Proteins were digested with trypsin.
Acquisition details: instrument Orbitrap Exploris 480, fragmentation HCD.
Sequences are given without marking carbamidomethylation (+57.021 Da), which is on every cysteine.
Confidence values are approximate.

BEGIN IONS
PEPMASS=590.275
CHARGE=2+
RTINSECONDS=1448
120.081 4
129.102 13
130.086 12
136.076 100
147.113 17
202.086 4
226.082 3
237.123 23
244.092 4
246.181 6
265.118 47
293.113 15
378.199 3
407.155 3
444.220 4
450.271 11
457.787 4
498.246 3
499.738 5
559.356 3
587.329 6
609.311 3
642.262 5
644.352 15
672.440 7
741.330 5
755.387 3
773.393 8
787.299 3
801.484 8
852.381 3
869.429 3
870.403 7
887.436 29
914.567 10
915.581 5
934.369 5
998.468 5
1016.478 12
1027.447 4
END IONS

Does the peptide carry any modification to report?
No, nothing to report.

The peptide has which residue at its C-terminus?
K = lysine.

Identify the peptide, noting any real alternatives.
YENEGHGFVK
Probability: 0.99

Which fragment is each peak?
120.081 [imm F] | 129.102 [y1-H2O] | 130.086 [y1-NH3] | 136.076 [imm Y] | 147.113 [y1] | 226.082 [internal EN-H2O] | 244.092 [internal EN] | 246.181 [y2] | 265.118 [a2] | 293.113 [b2] | 378.199 [y7-H2O 2+] | 407.155 [b3] | 444.220 [y8 2+] | 450.271 [y4] | 499.738 [y9-H2O 2+] | 587.329 [y5] | 644.352 [y6] | 755.387 [y7-H2O] | 773.393 [y7] | 787.299 [b7] | 869.429 [y8-H2O] | 870.403 [y8-NH3] | 887.436 [y8] | 934.369 [b8] | 998.468 [y9-H2O] | 1016.478 [y9]

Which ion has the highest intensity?
m/z 136.076 = imm Y; the immonium ion of tyrosine.

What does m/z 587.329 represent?
Identity of m/z 587.329: y5 - the last 5 residues (HGFVK), charge 1+.